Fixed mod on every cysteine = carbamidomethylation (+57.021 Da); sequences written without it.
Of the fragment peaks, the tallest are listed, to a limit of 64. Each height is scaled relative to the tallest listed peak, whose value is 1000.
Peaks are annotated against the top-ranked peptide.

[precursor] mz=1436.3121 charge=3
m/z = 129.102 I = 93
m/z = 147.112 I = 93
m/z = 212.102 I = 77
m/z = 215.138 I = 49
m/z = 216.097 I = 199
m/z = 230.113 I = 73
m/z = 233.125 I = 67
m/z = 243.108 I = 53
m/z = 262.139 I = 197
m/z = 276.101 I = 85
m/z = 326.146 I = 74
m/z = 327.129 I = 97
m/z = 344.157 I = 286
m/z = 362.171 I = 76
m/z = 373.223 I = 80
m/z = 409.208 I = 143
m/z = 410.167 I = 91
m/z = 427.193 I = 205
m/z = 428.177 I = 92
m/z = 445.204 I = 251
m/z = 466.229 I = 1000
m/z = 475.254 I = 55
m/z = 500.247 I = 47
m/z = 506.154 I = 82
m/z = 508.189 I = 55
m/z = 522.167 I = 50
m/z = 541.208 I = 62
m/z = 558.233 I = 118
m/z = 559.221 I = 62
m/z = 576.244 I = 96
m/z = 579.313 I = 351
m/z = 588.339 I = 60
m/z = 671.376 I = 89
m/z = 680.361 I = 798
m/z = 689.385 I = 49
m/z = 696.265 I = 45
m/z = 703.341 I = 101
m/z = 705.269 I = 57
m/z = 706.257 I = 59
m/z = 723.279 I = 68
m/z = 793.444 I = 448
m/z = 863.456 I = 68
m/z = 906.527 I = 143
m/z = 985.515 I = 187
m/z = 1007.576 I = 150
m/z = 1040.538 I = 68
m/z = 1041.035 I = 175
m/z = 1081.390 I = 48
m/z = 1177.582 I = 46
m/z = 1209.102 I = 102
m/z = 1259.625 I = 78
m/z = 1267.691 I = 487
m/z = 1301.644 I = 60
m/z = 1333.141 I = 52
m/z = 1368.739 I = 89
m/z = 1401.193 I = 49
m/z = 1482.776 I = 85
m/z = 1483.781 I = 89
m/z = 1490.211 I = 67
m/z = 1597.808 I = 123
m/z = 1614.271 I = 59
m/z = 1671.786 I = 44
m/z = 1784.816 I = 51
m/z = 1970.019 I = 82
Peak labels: 147.112 y1 +K, 262.139 y2 +D, 409.208 y3 +F, 466.229 y4 +G, 579.313 y5 +I, 680.361 y6 +T, 793.444 y7 +I, 906.527 y8 +I, 1007.576 y9 +T, 1267.691 y11 +PY, 1368.739 y12 +T, 1482.776 y13 +N, 1597.808 y14 +D, 863.456 y15^2 +K, 1970.019 y17 +PF, 985.515 y17^2, 1209.102 y21^2, 1259.625 y22^2 +T, 1333.141 y23^2 +M[Oxidation], 216.097 b2 +TN, 344.157 b3 +Q, 445.204 b4 +T, 576.244 b5 +M, 723.279 b6 +M[Oxidation], 1081.390 b9 +QDD, 129.102 y1-H2O, 1040.538 y18-H2O^2, 1041.035 y18-NH3^2, 326.146 b3-H2O, 327.129 b3-NH3, 427.193 b4-H2O, 428.177 b4-NH3, 558.233 b5-H2O, 559.221 b5-NH3, 705.269 b6-H2O, 706.257 b6-NH3, 212.102 internal-QT-H2O, 215.138 internal-TI, 230.113 internal-QT, 243.108 internal-NQ, 276.101 internal-M[Oxidation]Q, 362.171 internal-TPY, 373.223 internal-PFK, 475.254 internal-PYTI, 506.154 internal-M[Oxidation]QDD, 508.189 internal-QTMM[Oxidation], 522.167 internal-MM[Oxidation]QD, 588.339 internal-PYTII, 689.385 internal-PYTIIT, 703.341 internal-PFKDNT, 1483.781 y13 M+1
Potential peptides: {"TNQTMM[Oxidation]QDDFTNAQM[Oxidation]TGFDQPFKDNTPYTIITIGFDK": "50%", "TNQTMM[Oxidation]QDDFTNAQM[Oxidation]TGFDQPFKDNTPYTIITLGFDK": "50%"}
Observed mass: 4305.914 Da

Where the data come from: Organism of origin: Prevotella intermedia ATCC 25611 = DSM 20706. Sample details: strain: ATCC 25611. The enzyme used for digestion was trypsin. Spectra from Orbitrap Fusion Lumos.